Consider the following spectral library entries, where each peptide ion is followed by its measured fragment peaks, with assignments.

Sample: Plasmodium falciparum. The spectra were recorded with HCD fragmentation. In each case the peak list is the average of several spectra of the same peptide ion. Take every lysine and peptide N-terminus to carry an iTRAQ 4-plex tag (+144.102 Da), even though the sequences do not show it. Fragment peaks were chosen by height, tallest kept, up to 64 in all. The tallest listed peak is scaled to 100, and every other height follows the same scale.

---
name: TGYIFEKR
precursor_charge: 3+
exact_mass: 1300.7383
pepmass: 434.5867
mz_array: [110.071, 136.076, 145.108, 158.092, 163.119, 175.119, 218.162, 224.162, 228.182, 246.193, 251.150, 274.189, 280.178, 289.211, 291.215, 301.199, 303.214, 348.237, 362.218, 387.284, 388.233, 388.268, 392.263, 402.247, 404.299, 405.259, 412.284, 412.780, 418.759, 420.242, 425.772, 428.275, 428.583, 430.246, 438.247, 438.285, 439.288, 447.316, 466.242, 485.286, 485.322, 498.315, 500.292, 516.327, 528.802, 533.322, 549.315, 551.334, 557.318, 564.326, 567.322, 570.821, 573.326, 576.361, 578.826, 579.326, 663.395, 680.455, 706.401, 723.427, 836.512, 855.437, 912.492, 1013.543]
intensity_array: [8, 23, 24, 6, 4, 14, 6, 20, 7, 6, 6, 4, 11, 5, 86, 7, 4, 9, 4, 6, 5, 20, 13, 14, 11, 6, 9, 34, 9, 4, 11, 31, 4, 4, 27, 7, 24, 20, 26, 4, 9, 5, 9, 5, 32, 4, 4, 8, 18, 4, 4, 4, 6, 9, 3, 100, 8, 6, 6, 27, 8, 6, 4, 6]
assignment: [null, "immonium Y", "intact tag", "y1-17", null, "y1", "a1", "y2^2", null, null, null, null, null, null, null, null, null, null, "y4^2", null, null, null, null, "internal-EK", null, null, null, null, "y5^2", null, null, null, "prec-18^3", null, "a3", null, null, "y2", "b3", null, null, null, "y6^2", null, "y7^2", null, "internal-FEK", "a4", null, "b7^2", null, null, null, "y3", null, "b4", null, null, "y4-17", "y4", "y5", "b6", null, null]
Assignment confidence: 0.99

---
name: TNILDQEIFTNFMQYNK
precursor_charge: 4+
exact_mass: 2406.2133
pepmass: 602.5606
mz_array: [110.071, 127.087, 129.066, 129.102, 133.061, 133.086, 136.076, 145.108, 157.097, 163.118, 175.119, 176.107, 203.118, 215.138, 216.098, 221.128, 228.182, 229.118, 231.113, 233.164, 234.123, 241.081, 244.092, 246.156, 247.107, 249.123, 258.108, 260.106, 262.118, 270.181, 291.214, 301.199, 345.156, 356.108, 360.199, 363.165, 373.133, 388.230, 404.299, 405.257, 416.226, 419.273, 430.242, 445.289, 473.284, 479.750, 487.186, 491.331, 501.280, 510.233, 558.373, 568.320, 586.368, 678.368, 679.353, 696.379, 701.394, 718.422, 805.379, 822.406, 827.420, 829.454, 958.495, 1071.585]
intensity_array: [12, 10, 5, 14, 12, 8, 31, 20, 13, 6, 5, 6, 5, 8, 19, 7, 12, 9, 11, 10, 10, 6, 15, 6, 6, 8, 7, 6, 8, 8, 83, 6, 11, 9, 47, 20, 5, 18, 11, 58, 8, 7, 11, 39, 100, 8, 5, 8, 12, 7, 7, 58, 39, 8, 31, 20, 59, 9, 5, 6, 14, 21, 40, 7]
assignment: [null, null, null, null, null, null, "immonium Y", "intact tag", null, null, null, null, null, null, "internal-TN", "internal-FT-28", null, "internal-LD", "internal-FT-18", null, "internal-NF-28", null, "internal-DQ", "b1", null, "internal-FT", "internal-QE", "internal-MQ", "internal-NF", null, "y1", null, "internal-FTN-18", null, "b2", "internal-FTN", "internal-DQE", "y2-17", null, "y2", null, null, null, "a3", "b3", null, null, null, null, "internal-FTNF", "a4", "y3", "b4", "y4-18", "y4-17", "y4", "b5", null, null, null, "y5", "b6", "b7", "b8"]
Assignment confidence: 0.99

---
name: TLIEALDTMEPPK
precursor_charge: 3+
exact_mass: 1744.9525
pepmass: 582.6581
mz_array: [102.055, 104.053, 110.072, 129.103, 133.087, 136.076, 143.118, 145.109, 157.098, 171.077, 175.120, 181.098, 183.150, 185.129, 189.088, 194.638, 199.072, 199.109, 205.102, 209.093, 211.145, 217.083, 218.162, 228.183, 229.120, 233.097, 243.165, 246.158, 246.194, 261.092, 289.213, 291.216, 300.157, 312.157, 331.248, 336.708, 348.239, 359.243, 370.259, 386.267, 388.270, 393.250, 404.301, 405.261, 420.260, 444.333, 467.313, 472.328, 483.319, 485.323, 501.288, 519.805, 573.377, 596.356, 601.372, 614.367, 654.399, 670.406, 672.409, 745.405, 785.494, 900.522, 983.559, 1001.570]
intensity_array: [8, 22, 13, 4, 3, 10, 4, 11, 6, 4, 3, 6, 4, 3, 4, 10, 7, 3, 7, 6, 3, 7, 3, 4, 8, 7, 46, 10, 3, 8, 3, 89, 4, 4, 3, 5, 3, 27, 3, 4, 100, 3, 6, 3, 3, 9, 5, 29, 4, 97, 5, 8, 3, 24, 45, 5, 4, 3, 67, 3, 14, 25, 10, 6]
assignment: ["immonium E", "immonium M", null, null, null, null, null, "intact tag", null, null, null, null, null, "internal-AL", "internal-DT-28", "y2^2", "internal-DT-18", null, "internal-TM-28", null, null, "internal-DT", "a1", null, "internal-LD", "internal-TM", "y3^2", "b1", null, "internal-ME", null, "y1", "internal-ALD", null, "a2", null, null, "b2", "y2-18", null, "y2", null, null, null, null, "a3", "y3-18", "b3", null, "y3", null, null, "a4", "y4-18", "b4", "y4", "b5-18", null, "b5", "y5", "b6", "b7", "b8-18", "b8"]
Assignment confidence: 0.99

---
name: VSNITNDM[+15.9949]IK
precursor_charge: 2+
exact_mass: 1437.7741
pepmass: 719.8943
mz_array: [101.072, 101.088, 102.055, 110.072, 129.102, 130.087, 136.076, 143.093, 143.118, 145.108, 147.113, 175.119, 184.072, 200.140, 202.083, 216.182, 228.135, 228.182, 232.142, 244.094, 244.178, 258.194, 291.215, 313.114, 315.167, 331.125, 331.210, 345.228, 348.237, 404.300, 417.259, 427.243, 445.254, 446.266, 487.337, 527.295, 530.343, 551.336, 558.338, 602.365, 641.378, 659.387, 666.363, 678.890, 679.386, 687.397, 687.897, 710.887, 716.409, 773.430, 780.408, 817.456, 881.454, 888.457, 930.542, 971.495, 994.540, 1044.586, 1114.594, 1131.615, 1195.614, 1230.684, 1294.681, 1296.683]
intensity_array: [5, 7, 5, 18, 10, 6, 12, 10, 4, 88, 8, 10, 6, 4, 7, 29, 4, 9, 17, 5, 27, 5, 100, 4, 5, 5, 9, 16, 5, 30, 11, 9, 67, 13, 47, 6, 21, 14, 34, 11, 6, 7, 4, 8, 15, 7, 54, 8, 13, 6, 6, 35, 15, 18, 9, 5, 4, 6, 4, 25, 8, 18, 8, 4]
assignment: [null, null, null, null, null, null, null, null, null, "intact tag", null, null, "internal-SN-18", "internal-NI-28", "internal-SN", "a1", "internal-NI", null, null, null, "b1", null, "y1", "internal-TND-18", "internal-SNI", "internal-TND", "b2", null, null, "y2", "a3", "b3-18", "b3", null, "y3-64", null, "a4", "y3", "b4", "y4-64", "b5-18", "b5", "y4", null, null, null, "prec-64^2", "prec-18^2", "y5-64", "b6", "y5", "y6-64", "y6", "b7", "y7-64", "b8-64", "y7", "y8-64", null, "y9-64", "y9", null, null, null]
Assignment confidence: 0.99